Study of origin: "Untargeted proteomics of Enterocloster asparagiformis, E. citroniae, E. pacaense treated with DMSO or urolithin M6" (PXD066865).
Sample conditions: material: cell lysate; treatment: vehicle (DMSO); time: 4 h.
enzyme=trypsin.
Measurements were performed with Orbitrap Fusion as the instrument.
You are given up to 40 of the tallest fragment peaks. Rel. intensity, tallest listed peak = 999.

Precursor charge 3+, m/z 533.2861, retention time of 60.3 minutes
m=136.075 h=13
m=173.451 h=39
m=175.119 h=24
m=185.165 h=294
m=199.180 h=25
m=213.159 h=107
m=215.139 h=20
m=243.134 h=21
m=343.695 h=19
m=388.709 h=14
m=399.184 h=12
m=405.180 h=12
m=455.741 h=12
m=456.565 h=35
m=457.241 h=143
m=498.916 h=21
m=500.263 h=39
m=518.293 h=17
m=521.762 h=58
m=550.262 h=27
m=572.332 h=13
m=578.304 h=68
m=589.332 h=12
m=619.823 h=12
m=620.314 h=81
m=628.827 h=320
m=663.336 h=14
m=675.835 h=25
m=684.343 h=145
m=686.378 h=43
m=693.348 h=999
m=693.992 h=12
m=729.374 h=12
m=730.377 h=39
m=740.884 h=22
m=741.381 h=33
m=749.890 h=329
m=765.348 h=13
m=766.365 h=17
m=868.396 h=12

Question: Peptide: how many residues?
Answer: It has 13 residues.

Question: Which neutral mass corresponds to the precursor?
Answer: From (m/z − 1.00728) × 3 we get 1596.836 Da.

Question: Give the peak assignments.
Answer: 175.12 = y1 +R, 620.31 = y5, 388.71 = y6(2+) +R, 457.24 = y7(2+) +H, 521.76 = y8(2+) +E, 578.30 = y9(2+) +L, 628.83 = y10(2+) +T, 693.35 = y11(2+) +E, 749.89 = y12(2+) +L, 500.26 = y12(3+), 213.16 = b2 +VL, 619.82 = y10-18(2+), 684.34 = y11-18(2+), 740.88 = y12-18(2+), 741.38 = y12-17(2+), 185.17 = a2, 215.14 = int(TL), 243.13 = int(LE)

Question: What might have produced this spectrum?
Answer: VLETLEHRPSNFR
P(correct): 99%